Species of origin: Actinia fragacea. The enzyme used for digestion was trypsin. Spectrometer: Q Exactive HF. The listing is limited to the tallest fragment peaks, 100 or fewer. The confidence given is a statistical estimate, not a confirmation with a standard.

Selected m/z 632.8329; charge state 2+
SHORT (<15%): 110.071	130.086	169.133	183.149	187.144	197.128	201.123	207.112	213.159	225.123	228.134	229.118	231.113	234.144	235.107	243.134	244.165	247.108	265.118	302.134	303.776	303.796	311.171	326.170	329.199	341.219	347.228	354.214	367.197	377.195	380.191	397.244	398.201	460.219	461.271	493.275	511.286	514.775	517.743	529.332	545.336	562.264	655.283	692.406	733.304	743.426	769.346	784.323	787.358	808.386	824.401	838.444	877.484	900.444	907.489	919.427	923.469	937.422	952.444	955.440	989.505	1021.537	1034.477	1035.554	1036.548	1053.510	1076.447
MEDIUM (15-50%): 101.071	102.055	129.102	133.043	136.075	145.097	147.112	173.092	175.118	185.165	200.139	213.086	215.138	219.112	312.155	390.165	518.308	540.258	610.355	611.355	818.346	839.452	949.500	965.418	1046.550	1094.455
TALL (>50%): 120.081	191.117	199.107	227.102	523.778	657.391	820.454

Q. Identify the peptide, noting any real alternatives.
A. AFPEYPVNSIK (0.99)

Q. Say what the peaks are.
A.
E immonium: 102.055
F immonium: 120.081
y1-H2O: 129.102
y1-NH3: 130.086
Y immonium: 136.075
y1: 147.112
a2: 191.117
b2: 219.112
PVN internal: 311.171
y6^2+: 329.199
y3: 347.228
PEY internal: 390.165
PVNS internal: 398.201
y4: 461.271
PVNSI internal: 511.286
y9-H2O^2+: 514.775
y9^2+: 523.778
y6: 657.391
y7: 820.454
y8: 949.500
y9: 1046.550
Apparently also in the isolation window: TAEFYDYAMR (2+), giving b2 173.092, y1 175.118, b3 302.134, y3 377.195, y4 540.258, y5 655.283, y6 818.346, y7 965.418, y8 1094.455